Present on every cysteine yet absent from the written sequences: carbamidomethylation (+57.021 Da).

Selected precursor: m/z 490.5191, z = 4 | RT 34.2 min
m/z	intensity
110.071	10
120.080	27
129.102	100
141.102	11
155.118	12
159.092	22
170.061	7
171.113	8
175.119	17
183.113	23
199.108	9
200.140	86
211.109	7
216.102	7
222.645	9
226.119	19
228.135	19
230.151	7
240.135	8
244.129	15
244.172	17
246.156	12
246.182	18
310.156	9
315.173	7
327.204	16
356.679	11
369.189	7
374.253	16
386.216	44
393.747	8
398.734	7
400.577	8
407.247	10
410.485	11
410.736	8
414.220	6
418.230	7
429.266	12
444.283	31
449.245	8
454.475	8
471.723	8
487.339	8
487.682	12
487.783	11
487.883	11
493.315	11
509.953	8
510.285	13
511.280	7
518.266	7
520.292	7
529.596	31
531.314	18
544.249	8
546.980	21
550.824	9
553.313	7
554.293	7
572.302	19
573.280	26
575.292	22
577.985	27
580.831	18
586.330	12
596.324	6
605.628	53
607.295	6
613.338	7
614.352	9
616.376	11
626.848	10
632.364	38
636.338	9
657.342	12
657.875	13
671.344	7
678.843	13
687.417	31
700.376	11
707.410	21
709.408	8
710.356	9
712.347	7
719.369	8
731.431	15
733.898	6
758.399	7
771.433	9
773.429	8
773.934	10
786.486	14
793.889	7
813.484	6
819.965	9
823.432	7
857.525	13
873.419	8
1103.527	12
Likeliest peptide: NLWEKQSVDKVTSPTKV
Est. probability: 0.99
Modified residues: none | Elemental formula: C87H143N23O28 | Calculated mass: 1958.0473 Da | Precursor mass error: +0.0 ppm | Measured neutral mass: 1958.047 Da | Order not shown by the fragments: N1-L2, E4-Q6, S7-V8, D9-K10, P14-T15, K16-V17
Fragment assignments: 159.092 -> Imm-W, 200.140 -> a2, 211.109 -> b2-NH3, 222.645 -> y4²⁺, 228.135 -> b2, 246.182 -> y2, 327.204 -> internal PTK, 386.216 -> a3, 414.220 -> b3, 444.283 -> y4, 487.783 -> y9²⁺, 531.314 -> y5, 577.985 -> y15³⁺, 580.831 -> y11²⁺, 614.352 -> y6-H2O, 632.364 -> y6, 731.431 -> y7, 758.399 -> b13²⁺, 773.429 -> y14²⁺, 773.934 -> y14²⁺+i

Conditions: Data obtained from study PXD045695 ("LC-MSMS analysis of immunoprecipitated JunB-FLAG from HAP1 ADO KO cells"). The analysed material came from Homo sapiens. Sample conditions: strain: HAP1; material: cells; genotype: ADO knockout, transfected with JUNB-FLAG plasmid; health: chronic myelogenous leukemia derived cell line; treatment: non-targeting control siRNA; dose: 25 nM siRNA; medium: IMDM; extract: JUNB-FLAG immunoprecipitation (Flag-Trap), Arg-C digest. Acquisition details: instrument Orbitrap Eclipse, fragmentation HCD.